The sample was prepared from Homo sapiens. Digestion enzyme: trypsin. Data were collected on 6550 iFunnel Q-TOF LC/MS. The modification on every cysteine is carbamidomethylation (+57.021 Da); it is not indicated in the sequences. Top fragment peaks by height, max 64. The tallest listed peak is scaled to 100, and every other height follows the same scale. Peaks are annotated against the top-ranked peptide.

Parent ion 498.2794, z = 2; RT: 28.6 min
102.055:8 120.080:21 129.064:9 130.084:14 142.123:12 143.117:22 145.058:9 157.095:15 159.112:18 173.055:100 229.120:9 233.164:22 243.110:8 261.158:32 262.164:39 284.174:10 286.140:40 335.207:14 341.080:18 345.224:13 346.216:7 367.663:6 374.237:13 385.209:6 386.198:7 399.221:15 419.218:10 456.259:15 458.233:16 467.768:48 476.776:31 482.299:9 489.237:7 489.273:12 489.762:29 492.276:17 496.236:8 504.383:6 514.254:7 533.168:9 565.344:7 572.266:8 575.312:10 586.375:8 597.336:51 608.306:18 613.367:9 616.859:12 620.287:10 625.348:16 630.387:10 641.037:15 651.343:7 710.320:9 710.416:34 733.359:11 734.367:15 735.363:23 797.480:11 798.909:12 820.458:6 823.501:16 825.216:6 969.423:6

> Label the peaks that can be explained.
173.055 b1, 597.336 y5, 286.140 b2, 710.416 y6, 489.762 parent-NH3²⁺, 823.501 y7, 399.221 b3, 130.084 y1-NH3, 489.273 parent-H2O²⁺, 284.174 y2, 482.299 y4, 496.236 b4-H2O, 102.055 imm(E), 514.254 b4

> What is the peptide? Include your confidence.
[Carbamyl]-ELLDVVHK (fairly confident)

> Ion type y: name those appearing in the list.
y2, y4, y5, y6 and y7.

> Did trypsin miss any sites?
None.

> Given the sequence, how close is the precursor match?
The m/z should be 498.2796 in theory, so the error is -0.5 ppm.